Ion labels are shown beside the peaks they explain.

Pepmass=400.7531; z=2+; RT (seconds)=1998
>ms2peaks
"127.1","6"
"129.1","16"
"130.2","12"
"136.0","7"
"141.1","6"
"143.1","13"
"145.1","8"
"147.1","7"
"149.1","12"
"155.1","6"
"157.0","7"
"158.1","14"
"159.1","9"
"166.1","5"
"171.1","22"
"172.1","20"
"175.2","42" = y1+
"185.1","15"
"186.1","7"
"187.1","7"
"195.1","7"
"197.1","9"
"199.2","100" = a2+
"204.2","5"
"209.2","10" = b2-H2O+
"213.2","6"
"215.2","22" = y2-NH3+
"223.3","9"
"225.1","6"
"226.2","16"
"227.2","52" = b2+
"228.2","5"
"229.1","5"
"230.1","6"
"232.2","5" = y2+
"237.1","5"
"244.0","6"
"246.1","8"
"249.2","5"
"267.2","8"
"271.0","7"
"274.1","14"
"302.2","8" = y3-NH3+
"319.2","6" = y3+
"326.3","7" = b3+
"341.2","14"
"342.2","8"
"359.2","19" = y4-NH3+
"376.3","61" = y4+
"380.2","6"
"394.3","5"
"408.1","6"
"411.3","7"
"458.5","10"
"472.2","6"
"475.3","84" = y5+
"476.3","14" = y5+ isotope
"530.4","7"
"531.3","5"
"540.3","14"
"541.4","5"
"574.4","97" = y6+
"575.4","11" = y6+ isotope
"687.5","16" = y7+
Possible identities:
* LLVVGSGR | very high, 99%
PTMs: none
Elemental formula: C35H65N11O10
Matched intensity: 57%
Backbone bonds with an ion: 7 of 7
Precursor neutral mass: 799.492 Da
Residues whose order the peaks leave open: none

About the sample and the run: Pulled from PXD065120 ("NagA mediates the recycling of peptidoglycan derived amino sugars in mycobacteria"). The sample was sourced from Mycolicibacterium smegmatis. Sample details: material: whole cells; medium: Middlebrook 7H9; time: mid-exponential phase (OD600 0.8); genotype: wild type. The enzyme used for digestion was trypsin. Data acquired on Orbitrap Fusion. Fragment masses are of low resolution, good to about 0.5 m/z.